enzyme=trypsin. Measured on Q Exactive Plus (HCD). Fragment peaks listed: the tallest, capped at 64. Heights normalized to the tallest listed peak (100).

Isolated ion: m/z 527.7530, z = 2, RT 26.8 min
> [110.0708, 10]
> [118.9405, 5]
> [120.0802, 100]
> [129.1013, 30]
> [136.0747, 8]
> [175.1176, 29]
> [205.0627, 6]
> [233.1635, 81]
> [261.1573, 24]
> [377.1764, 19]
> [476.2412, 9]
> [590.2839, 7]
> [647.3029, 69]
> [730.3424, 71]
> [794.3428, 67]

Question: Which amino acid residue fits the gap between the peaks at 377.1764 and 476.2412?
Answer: Peak-to-peak difference 99.0648; matches valine (V), residue mass 99.0684.

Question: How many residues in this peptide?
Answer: Its length is 9 residues.

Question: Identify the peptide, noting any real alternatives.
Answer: FLM[+15.9949]GNVSDR
Confidence: 0.99

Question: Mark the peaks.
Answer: immonium F at 120.08; y1 at 175.12; M[+15.9949]G internal at 205.06; a2 at 233.16; b2 at 261.16; y3 at 377.18; y4 at 476.24; y5 at 590.28; y6 at 647.30; y7-CH4SO at 730.34; y7 at 794.34

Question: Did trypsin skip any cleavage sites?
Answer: None were missed.

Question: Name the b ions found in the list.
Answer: b2.

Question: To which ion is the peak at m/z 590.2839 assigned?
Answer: The m/z 590.2839 peak is y5, meaning the last 5 residues (NVSDR), charge 1+.